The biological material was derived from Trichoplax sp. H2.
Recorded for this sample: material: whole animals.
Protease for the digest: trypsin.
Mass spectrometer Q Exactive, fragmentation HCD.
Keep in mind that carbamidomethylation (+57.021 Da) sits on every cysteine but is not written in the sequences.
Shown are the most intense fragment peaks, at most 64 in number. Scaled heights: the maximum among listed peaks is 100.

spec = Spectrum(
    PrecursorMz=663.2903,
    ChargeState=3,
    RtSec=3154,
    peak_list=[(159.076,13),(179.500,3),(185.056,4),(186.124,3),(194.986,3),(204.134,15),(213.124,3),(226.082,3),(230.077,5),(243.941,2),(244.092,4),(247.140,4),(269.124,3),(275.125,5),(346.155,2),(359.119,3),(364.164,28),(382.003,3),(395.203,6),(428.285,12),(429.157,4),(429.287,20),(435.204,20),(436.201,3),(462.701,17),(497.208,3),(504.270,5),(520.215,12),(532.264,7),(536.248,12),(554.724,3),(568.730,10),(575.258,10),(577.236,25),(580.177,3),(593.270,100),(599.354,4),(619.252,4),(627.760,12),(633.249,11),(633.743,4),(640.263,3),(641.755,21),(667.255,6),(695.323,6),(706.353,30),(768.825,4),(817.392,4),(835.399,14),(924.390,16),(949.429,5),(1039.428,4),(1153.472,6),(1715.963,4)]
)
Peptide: TGVHHYGGDN[+0.9840]NELGTACGK, 95%
PTMs: deamidation on N10
Calculated mass: 1986.8490 Da
Precursor error: +0.0 ppm
Bond coverage: 13 of 18
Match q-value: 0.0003
Source protein: Large ribosomal subunit protein eL30 (TRIADDRAFT_64110, B3S295)
Precursor neutral mass: 1986.849 Da
Order taken from the database: T1-G2, V3-H4, G7-D9, G18-K19
Labelled peaks: 159.076 is b2, 186.124 is y2-H2O, 204.134 is y2, 226.082 is NE-H2O internal, 230.077 is N[+0.9840]N internal, 244.092 is NE internal, 275.125 is HH internal, 346.155 is y3-H2O, 359.119 is N[+0.9840]NE internal, 364.164 is y3, 395.203 is b4, 435.204 is y4, 462.701 is b9^2, 504.270 is a5, 520.215 is b10^2, 532.264 is b5, 536.248 is y5, 575.258 is y6-H2O, 577.236 is b11^2, 593.270 is y6, 633.249 is b12-NH3^2, 641.755 is b12^2, 695.323 is b6, 706.353 is y7, 768.825 is b15-NH3^2, 817.392 is y8-H2O, 835.399 is y8, 924.390 is b9, 949.429 is y9, 1039.428 is b10, 1153.472 is b11